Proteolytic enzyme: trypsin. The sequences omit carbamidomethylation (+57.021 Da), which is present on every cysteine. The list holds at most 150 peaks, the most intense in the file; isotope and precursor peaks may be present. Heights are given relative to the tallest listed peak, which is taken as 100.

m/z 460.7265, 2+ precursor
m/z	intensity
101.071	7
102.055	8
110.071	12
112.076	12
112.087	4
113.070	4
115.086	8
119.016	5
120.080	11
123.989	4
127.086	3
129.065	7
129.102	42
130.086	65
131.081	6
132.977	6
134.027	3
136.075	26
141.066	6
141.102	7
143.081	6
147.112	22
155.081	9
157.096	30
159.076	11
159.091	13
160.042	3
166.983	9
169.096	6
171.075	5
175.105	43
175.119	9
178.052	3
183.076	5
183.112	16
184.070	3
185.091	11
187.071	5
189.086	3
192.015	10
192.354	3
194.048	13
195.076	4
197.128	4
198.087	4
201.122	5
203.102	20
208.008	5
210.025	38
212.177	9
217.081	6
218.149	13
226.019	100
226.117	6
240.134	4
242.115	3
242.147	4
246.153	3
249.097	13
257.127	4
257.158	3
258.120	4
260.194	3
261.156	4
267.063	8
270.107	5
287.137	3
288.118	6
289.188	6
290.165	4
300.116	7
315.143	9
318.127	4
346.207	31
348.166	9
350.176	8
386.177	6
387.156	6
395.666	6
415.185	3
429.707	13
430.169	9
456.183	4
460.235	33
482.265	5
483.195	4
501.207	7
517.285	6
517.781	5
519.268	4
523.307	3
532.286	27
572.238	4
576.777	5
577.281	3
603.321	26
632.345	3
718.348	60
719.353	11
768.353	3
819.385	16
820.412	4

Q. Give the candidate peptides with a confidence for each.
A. TTDAWGAAK - 99%

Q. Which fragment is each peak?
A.
* 129.102 = y1-H2O
* 130.086 = y1-NH3
* 147.112 = y1
* 159.091 = imm. W
* 175.105 = a2
* 185.091 = b2-H2O
* 201.122 = y2-NH3
* 203.102 = b2
* 218.149 = y2
* 270.107 = internal TDA-H2O
* 288.118 = internal TDA
* 289.188 = y3
* 300.116 = b3-H2O
* 315.143 = internal AWG
* 318.127 = b3
* 346.207 = y4
* 386.177 = internal AWGA
* 430.169 = internal DAWG
* 532.286 = y5
* 603.321 = y6
* 718.348 = y7
* 719.353 = y7 isotope

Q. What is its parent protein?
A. Epsin-2 (Epn2, Q8CHU3, Mus musculus), residues 385 to 393.

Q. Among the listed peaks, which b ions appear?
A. b2 and b3.

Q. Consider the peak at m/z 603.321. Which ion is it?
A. The ion observed at m/z 603.321 is y6. It represents the last 6 residues (AWGAAK), charge 1+.

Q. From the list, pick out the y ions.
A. y1, y2, y3, y4, y5, y6 and y7.